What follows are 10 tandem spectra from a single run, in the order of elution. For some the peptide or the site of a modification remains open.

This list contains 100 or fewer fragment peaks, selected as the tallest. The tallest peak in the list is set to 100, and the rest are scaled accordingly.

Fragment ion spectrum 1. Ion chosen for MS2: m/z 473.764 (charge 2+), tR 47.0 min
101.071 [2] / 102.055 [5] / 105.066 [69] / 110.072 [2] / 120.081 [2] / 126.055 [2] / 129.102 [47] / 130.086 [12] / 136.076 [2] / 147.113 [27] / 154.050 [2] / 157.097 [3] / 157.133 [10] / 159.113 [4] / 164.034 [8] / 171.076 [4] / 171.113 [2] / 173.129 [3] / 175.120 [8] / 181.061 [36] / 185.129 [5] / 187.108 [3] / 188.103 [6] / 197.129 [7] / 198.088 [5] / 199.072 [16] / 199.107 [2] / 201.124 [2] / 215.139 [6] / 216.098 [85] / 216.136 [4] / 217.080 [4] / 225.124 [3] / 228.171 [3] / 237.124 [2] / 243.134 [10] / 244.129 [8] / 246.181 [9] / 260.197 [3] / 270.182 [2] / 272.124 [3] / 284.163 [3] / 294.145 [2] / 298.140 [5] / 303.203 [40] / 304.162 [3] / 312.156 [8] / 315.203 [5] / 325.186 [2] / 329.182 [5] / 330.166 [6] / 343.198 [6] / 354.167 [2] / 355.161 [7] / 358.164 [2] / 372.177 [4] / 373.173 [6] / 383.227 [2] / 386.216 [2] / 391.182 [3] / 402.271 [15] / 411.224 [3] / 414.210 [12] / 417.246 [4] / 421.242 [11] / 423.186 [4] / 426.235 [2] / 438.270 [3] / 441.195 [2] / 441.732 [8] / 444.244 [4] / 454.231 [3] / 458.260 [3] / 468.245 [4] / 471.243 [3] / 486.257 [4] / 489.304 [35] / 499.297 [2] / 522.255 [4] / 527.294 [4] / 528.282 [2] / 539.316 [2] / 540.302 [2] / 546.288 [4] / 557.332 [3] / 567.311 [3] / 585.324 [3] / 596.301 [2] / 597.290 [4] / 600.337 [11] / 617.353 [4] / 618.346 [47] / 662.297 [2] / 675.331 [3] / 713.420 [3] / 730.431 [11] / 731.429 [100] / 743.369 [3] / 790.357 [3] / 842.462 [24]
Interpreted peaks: [(101.07, "imm(Q)"), (102.06, "imm(E)"), (129.10, "y1-H2O"), (130.09, "y1-NH3"), (147.11, "y1"), (157.10, "int. VG"), (159.11, "int. SV-CO"), (187.11, "int. SV"), (188.10, "a2"), (198.09, "b2-H2O"), (199.07, "b2-NH3"), (215.14, "int. LE-CO"), (216.10, "b2"), (217.08, "int. ES"), (225.12, "int. LE-H2O"), (228.17, "y2-H2O"), (243.13, "int. LE"), (244.13, "int. SVG"), (246.18, "y2"), (303.20, "y3"), (312.16, "b3-NH3"), (329.18, "b3"), (330.17, "int. LES"), (343.20, "int. SVGV"), (373.17, "int. ESVG"), (402.27, "y4"), (421.24, "y8-H2O(2+)"), (441.20, "b4-NH3"), (489.30, "y5"), (600.34, "y6-H2O"), (618.35, "y6"), (713.42, "y7-H2O"), (731.43, "y7"), (842.46, "y8-NH3")]
Possible peptides:
* SQLESVGVK | confident, 99%
Mods: none | Share of listed intensity explained: 63% | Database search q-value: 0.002
Likely co-fragmented peptide: RAGELTDEEIER, 3+, precursor 473.23. Ions: y1 175.12, y2 304.16, b4 414.21, y3 417.25, b5 527.29, y4 546.29, y5 675.33, b7 743.37, y6 790.36

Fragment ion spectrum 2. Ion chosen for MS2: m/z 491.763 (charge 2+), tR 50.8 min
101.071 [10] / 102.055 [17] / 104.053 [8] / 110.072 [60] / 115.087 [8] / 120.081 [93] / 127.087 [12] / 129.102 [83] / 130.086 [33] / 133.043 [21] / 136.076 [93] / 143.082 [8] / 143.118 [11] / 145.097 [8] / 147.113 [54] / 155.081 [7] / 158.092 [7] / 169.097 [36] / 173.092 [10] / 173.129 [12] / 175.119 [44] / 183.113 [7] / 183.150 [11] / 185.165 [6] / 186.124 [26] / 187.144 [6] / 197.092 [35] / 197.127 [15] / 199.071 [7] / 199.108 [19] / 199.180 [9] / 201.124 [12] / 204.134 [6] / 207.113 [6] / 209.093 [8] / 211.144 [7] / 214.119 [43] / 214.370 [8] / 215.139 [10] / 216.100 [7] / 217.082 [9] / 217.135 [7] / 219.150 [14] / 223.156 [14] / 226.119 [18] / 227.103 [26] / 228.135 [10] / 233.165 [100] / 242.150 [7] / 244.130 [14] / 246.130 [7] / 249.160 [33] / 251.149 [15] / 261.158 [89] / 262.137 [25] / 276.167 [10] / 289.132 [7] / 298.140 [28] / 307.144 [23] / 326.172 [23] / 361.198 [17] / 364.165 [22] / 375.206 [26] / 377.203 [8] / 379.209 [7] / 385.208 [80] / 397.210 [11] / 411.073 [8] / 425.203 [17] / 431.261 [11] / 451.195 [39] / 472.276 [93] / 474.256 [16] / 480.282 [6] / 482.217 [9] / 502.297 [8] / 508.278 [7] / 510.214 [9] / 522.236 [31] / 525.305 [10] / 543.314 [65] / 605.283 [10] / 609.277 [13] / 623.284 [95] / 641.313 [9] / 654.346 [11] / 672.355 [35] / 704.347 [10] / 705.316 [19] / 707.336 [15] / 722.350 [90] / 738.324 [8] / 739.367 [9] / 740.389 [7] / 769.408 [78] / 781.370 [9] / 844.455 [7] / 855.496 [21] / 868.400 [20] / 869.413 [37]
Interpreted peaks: [(102.06, "imm(E)"), (129.10, "y1-H2O"), (130.09, "y1-NH3"), (147.11, "y1"), (186.12, "a2"), (197.09, "b2-NH3"), (214.12, "b2"), (244.13, "y2-H2O"), (262.14, "y2"), (298.14, "int. PEA"), (326.17, "int. PLD"), (385.21, "y7(2+)"), (397.21, "int. APLD"), (472.28, "y4"), (508.28, "int. PEAPL"), (525.31, "y5-H2O"), (543.31, "y5"), (654.35, "y6-H2O"), (672.36, "y6"), (769.41, "y7")]
Possible peptides:
* VNPEAPLDK | probable, 95%
Mods: none | Share of listed intensity explained: 33% | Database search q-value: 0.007

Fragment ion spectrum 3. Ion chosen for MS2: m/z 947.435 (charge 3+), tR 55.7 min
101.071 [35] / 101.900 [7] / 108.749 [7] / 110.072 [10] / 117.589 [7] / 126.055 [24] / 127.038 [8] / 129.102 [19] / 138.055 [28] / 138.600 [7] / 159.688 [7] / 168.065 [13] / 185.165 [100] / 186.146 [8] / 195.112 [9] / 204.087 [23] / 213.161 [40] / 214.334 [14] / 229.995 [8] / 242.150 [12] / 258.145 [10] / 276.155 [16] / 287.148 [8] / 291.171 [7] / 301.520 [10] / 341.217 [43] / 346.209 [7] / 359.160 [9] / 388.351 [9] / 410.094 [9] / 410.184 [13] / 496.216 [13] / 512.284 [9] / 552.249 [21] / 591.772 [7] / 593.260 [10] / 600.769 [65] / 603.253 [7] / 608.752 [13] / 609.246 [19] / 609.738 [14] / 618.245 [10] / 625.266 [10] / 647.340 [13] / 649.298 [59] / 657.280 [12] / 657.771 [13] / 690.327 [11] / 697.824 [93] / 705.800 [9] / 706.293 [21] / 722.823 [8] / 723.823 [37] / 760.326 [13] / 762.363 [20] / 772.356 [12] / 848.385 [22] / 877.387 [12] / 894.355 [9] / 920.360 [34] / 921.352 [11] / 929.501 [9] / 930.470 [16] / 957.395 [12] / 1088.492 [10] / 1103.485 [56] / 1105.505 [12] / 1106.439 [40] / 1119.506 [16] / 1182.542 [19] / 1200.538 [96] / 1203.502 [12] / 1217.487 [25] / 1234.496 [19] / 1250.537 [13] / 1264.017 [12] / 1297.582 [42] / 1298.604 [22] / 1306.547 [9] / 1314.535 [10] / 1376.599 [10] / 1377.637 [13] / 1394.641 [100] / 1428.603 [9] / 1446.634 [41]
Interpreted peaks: no assignments
Possible peptides: not identified

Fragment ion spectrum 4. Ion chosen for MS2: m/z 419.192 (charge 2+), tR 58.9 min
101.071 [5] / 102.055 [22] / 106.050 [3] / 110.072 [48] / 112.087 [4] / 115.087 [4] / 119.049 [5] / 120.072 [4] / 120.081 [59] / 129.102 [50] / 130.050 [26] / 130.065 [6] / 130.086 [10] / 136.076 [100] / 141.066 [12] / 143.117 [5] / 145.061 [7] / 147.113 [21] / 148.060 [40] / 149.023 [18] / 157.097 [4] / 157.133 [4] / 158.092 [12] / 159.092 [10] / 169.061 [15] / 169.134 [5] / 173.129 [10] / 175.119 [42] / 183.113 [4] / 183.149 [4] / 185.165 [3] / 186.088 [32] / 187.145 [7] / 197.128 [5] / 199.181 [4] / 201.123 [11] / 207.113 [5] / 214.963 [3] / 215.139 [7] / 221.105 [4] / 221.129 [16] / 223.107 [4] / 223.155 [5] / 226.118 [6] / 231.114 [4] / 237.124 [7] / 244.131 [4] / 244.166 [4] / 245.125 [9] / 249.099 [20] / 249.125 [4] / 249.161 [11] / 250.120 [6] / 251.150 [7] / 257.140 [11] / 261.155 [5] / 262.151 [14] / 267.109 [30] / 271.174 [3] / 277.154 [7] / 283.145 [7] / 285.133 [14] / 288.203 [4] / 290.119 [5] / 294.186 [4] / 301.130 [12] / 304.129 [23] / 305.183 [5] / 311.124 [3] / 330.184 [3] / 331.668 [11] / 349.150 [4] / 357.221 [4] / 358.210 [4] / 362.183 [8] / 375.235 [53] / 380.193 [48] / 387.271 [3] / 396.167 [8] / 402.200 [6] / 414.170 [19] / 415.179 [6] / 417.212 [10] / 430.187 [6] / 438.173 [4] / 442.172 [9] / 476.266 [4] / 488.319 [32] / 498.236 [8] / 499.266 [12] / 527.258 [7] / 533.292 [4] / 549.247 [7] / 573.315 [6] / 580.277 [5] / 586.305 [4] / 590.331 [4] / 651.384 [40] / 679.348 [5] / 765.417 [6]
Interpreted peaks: no assignments
Possible peptides: no peptide assigned

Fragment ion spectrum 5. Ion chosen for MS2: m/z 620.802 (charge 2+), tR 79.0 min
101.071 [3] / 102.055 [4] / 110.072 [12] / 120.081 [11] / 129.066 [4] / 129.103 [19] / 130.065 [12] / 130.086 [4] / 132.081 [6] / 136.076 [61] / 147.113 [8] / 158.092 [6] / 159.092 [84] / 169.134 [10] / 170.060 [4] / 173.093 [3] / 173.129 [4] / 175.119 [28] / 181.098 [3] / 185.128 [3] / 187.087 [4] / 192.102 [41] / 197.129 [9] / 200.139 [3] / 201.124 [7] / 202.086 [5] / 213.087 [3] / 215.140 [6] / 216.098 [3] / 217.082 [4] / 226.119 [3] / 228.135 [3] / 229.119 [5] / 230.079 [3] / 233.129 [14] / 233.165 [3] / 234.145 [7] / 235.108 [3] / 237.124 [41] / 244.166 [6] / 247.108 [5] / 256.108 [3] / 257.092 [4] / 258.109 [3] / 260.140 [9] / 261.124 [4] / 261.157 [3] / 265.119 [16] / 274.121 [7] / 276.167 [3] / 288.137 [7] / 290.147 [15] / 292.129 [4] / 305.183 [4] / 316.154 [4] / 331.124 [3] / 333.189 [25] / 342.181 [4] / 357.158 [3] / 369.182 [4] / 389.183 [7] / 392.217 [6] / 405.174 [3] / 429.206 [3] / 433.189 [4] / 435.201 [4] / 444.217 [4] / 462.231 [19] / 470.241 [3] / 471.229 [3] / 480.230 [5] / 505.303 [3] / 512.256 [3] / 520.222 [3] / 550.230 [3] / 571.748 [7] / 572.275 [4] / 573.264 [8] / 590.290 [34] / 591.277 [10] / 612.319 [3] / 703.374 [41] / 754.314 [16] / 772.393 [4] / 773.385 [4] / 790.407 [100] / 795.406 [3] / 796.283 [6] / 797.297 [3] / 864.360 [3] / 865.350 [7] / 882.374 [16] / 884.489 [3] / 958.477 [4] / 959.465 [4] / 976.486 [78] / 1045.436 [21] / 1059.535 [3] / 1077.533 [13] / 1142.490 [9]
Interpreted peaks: [(101.07, "imm(Q)"), (136.08, "imm(Y)"), (158.09, "y1-NH3"), (159.09, "imm(W)"), (175.12, "y1"), (215.14, "int. TL"), (237.12, "a2"), (247.11, "b2-H2O"), (260.14, "int. TW-CO"), (265.12, "b2"), (276.17, "y2"), (288.14, "int. TW"), (333.19, "y3"), (389.18, "int. TWT"), (433.19, "b3-H2O"), (480.23, "y8-NH3(2+)"), (772.39, "y7-H2O"), (773.39, "y7-NH3"), (790.41, "y7"), (958.48, "y8-H2O"), (959.47, "y8-NH3"), (976.49, "y8"), (1077.53, "y9")]
Possible peptides:
* YTWTLQDGTR | probable, 90%
Mods: none | Share of listed intensity explained: 49% | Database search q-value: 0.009
Likely co-fragmented peptide: VPYQYWDDR, 2+, precursor 621.28. Ions: b2 197.13, y2 290.15, y3 405.17, y5 754.31, y6 882.37, y7 1045.44, y8 1142.49

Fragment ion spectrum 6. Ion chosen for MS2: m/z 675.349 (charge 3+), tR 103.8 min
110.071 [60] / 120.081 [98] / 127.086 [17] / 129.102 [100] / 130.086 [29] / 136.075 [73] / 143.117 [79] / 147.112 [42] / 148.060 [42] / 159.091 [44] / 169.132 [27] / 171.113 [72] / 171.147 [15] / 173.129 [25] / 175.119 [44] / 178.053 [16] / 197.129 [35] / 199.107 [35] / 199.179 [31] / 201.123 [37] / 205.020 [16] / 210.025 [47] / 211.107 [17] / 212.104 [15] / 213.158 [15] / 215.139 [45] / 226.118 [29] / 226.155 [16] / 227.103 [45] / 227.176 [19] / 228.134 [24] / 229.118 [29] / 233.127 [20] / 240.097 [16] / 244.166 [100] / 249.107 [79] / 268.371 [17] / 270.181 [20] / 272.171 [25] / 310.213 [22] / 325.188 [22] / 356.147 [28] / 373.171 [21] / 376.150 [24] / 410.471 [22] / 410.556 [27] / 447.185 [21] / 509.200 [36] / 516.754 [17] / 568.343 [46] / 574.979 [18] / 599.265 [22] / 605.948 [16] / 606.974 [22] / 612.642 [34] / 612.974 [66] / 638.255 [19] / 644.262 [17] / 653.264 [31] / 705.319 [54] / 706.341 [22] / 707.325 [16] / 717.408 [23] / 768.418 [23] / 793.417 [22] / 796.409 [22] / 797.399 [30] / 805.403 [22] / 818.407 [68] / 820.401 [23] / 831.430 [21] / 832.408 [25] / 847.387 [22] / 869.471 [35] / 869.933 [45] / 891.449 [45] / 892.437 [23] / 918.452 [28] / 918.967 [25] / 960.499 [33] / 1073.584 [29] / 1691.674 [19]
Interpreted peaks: no assignments
Possible peptides: unknown

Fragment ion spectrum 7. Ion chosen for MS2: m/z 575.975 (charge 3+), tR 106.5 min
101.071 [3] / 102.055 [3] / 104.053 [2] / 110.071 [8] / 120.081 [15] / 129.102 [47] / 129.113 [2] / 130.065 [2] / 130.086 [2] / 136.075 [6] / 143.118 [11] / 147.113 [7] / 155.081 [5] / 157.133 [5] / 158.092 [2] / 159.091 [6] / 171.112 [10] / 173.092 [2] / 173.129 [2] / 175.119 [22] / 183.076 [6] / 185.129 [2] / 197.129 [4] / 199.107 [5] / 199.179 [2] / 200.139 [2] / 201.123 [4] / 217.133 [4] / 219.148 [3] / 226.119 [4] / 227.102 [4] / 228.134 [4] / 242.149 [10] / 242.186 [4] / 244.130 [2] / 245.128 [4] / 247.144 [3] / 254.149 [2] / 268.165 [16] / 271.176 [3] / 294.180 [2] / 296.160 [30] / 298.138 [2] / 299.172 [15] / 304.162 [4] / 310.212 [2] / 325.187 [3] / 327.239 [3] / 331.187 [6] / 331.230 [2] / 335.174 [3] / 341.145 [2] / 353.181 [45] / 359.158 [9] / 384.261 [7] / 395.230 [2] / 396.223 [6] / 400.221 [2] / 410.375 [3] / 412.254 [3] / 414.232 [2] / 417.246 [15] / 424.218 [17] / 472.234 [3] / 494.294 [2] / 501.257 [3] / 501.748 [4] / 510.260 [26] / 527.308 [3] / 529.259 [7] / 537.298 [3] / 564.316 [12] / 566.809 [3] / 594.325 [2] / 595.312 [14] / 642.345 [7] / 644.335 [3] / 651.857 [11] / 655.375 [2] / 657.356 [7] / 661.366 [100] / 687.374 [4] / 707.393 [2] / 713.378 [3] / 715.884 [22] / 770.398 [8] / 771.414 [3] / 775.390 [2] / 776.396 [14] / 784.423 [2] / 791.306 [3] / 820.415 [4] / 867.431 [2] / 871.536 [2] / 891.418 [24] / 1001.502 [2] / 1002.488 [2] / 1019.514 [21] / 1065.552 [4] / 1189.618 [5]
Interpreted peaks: no assignments
Possible peptides: none found

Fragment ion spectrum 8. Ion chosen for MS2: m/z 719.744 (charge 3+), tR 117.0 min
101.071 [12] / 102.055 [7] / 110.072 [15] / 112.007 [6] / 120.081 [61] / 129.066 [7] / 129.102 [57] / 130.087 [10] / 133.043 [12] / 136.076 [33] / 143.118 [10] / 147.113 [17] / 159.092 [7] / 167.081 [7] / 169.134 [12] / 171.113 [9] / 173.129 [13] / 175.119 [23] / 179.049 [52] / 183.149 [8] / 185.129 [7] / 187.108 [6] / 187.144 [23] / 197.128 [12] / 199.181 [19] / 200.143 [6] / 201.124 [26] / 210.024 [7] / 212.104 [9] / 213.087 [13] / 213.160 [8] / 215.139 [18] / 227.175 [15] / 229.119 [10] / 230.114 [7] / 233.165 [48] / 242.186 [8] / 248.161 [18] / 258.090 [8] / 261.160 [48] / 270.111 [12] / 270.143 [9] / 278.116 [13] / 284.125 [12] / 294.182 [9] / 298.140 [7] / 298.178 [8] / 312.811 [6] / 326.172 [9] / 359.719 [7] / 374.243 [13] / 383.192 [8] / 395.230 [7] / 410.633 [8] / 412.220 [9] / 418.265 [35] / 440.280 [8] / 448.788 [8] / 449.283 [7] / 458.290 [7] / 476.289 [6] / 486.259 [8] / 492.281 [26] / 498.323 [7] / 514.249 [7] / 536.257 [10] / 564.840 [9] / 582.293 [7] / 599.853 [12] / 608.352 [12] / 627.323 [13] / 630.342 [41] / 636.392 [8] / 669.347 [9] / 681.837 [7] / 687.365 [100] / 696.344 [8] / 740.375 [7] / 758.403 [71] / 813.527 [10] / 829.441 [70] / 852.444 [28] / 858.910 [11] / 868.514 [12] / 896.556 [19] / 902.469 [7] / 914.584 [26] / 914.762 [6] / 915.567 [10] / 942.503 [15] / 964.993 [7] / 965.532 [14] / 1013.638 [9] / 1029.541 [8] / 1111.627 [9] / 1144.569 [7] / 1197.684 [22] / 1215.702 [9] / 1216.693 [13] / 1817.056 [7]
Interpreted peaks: [(120.08, "imm(F)"), (129.10, "y1-H2O"), (130.09, "y1-NH3"), (147.11, "y1"), (201.12, "y4-NH3(2+)"), (233.17, "a2"), (248.16, "y2"), (261.16, "b2"), (374.24, "b3"), (383.19, "int. PDGL"), (418.27, "y4"), (448.79, "b8-H2O(2+)"), (449.28, "b8-NH3(2+)"), (630.34, "y6"), (669.35, "y7-H2O"), (687.37, "y7"), (758.40, "y8"), (813.53, "b7"), (896.56, "b8-H2O"), (914.58, "b8")]
Possible peptides:
* LFIKPTLTLDSLGAGPDGLTK | confident, 98%
Mods: none | Share of listed intensity explained: 40% | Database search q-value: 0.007

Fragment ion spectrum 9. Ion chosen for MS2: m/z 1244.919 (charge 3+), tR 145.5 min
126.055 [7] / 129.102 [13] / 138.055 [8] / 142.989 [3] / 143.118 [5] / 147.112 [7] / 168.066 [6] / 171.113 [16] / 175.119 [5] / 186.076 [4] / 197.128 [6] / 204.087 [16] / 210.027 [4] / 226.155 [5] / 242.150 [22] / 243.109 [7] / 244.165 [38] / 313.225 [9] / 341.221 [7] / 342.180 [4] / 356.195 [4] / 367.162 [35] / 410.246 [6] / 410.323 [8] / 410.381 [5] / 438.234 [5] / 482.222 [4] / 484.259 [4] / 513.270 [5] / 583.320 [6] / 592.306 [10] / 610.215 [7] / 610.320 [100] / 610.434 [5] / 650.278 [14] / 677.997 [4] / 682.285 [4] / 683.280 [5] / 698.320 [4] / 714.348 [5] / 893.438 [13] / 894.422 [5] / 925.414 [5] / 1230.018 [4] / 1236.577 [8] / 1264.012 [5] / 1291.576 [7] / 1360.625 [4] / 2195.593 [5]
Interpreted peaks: [(129.10, "y1-H2O"), (143.12, "a2"), (147.11, "y1"), (171.11, "b2"), (226.16, "y2-H2O"), (242.15, "b3"), (243.11, "int. NQ"), (244.17, "y2"), (313.23, "a4"), (341.22, "b4"), (342.18, "int. VNQ"), (356.20, "int. AAVN"), (367.16, "int. DPPG"), (438.23, "b5-NH3"), (513.27, "y5"), (583.32, "b6"), (592.31, "y6-H2O"), (610.32, "y6"), (682.29, "int. PWDPAD"), (893.44, "y9")]
Possible peptides:
* VAAVNQMGQSDWLEADGEILAKDPWDPADPPGDPK | probable, 90%
Mods: none | Share of listed intensity explained: 65% | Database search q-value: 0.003

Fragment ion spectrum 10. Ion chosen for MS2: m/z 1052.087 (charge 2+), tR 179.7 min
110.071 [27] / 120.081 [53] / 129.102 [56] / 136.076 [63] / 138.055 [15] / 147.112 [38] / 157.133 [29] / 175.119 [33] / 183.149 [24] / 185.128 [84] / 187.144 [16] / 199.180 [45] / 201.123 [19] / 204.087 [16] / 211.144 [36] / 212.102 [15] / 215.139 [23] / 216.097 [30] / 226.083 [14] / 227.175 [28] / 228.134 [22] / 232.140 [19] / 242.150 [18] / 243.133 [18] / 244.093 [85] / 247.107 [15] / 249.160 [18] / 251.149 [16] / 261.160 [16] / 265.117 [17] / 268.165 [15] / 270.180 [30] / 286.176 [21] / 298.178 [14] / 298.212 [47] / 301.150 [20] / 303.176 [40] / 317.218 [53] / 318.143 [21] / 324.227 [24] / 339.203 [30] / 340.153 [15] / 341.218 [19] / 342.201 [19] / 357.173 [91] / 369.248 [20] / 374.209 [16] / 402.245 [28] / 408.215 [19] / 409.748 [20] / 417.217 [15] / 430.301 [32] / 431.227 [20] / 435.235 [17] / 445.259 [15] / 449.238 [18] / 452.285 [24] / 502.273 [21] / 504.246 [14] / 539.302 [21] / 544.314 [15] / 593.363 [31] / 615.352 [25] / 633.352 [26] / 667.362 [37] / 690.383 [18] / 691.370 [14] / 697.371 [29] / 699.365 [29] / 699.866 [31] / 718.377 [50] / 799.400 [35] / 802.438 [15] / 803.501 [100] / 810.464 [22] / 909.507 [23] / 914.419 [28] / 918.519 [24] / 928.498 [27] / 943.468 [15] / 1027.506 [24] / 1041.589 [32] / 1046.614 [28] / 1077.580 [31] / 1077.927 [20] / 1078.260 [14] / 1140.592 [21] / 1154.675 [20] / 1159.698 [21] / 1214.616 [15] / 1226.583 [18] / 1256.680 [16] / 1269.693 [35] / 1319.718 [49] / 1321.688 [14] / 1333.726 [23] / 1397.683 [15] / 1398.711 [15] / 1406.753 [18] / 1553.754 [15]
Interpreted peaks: no assignments
Possible peptides: no reliable match

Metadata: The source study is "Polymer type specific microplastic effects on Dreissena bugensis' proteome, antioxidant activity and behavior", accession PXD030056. Sample species: Dreissena rostriformis bugensis. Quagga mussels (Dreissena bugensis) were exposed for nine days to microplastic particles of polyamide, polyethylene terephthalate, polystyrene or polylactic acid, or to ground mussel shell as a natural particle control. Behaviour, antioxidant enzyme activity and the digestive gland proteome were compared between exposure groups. Conditions of this sample: material: digestive gland. Peptides were generated by digestion with trypsin. Mass spectrometer: Q Exactive HF-X.